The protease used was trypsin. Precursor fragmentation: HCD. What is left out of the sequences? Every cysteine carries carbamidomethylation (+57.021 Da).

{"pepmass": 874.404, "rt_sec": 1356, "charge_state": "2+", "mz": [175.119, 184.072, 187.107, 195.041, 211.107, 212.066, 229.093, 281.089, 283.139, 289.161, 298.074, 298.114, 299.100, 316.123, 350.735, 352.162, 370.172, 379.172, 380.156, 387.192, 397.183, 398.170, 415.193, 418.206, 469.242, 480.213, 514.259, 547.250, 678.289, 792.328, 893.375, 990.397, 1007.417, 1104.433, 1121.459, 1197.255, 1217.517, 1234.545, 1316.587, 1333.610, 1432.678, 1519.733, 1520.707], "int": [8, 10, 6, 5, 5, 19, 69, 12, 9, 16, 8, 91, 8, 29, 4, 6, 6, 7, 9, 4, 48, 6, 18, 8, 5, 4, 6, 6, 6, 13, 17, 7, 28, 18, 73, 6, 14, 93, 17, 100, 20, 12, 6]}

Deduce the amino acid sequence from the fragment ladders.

Taking the precursor at m/z 874.404 with its charge of 2+, we get a neutral mass of 1746.793 Da.

Take water plus a proton (19.018) as the start and read the y series from the C-terminus:
y1 175.119: +156.101 = R
y2 289.161: +114.042 = N
y3 418.206: +129.045 = E
y4 547.250: +129.044 = E
y5 678.289: +131.039 = M
y6 792.328: +114.039 = N
y7 893.375: +101.047 = T
y8 1007.417: +114.042 = N
y9 1121.459: +114.042 = N
y10 1234.545: +113.086 = L/I
y11 1333.610: +99.065 = V
y12 1432.678: +99.068 = V
Step from the last y ion to MH+: 315.12 = perhaps E + W (order unknown)

With a proton (1.007) as the starting point, the b ladder from the N-terminus reads:
b2 229.093: +228.086 = perhaps M + P, or N + N (order unknown)
b3 316.123: +87.030 = S
b4 415.193: +99.070 = V
b5 514.259: +99.066 = V

Sequence with mass gaps: [228.086]SVVLNNTNMEENR. Read L as L or I.

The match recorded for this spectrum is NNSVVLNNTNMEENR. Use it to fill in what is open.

228.086: NN, 228.086 by calculation
Calculated mass 1746.796 Da; observed 1746.793 Da.

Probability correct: 0.99
What each peak is: y1+ (175.119) | y2+ (289.161) | y3+ (418.206) | y4+ (547.250) | y5+ (678.289) | y6+ (792.328) | y7+ (893.375) | y8+ (1007.417) | y9+ (1121.459) | y10+ (1234.545) | y11+ (1333.610) | y12+ (1432.678) | b2+ (229.093) | b3+ (316.123) | b4+ (415.193) | b5+ (514.259) | y8-NH3+ (990.397) | y9-NH3+ (1104.433) | y10-NH3+ (1217.517) | y11-NH3+ (1316.587) | b2-NH3+ (212.066) | b3-H2O+ (298.114) | b3-NH3+ (299.100) | b4-H2O+ (397.183) | b4-NH3+ (398.170) | internal SV (187.107)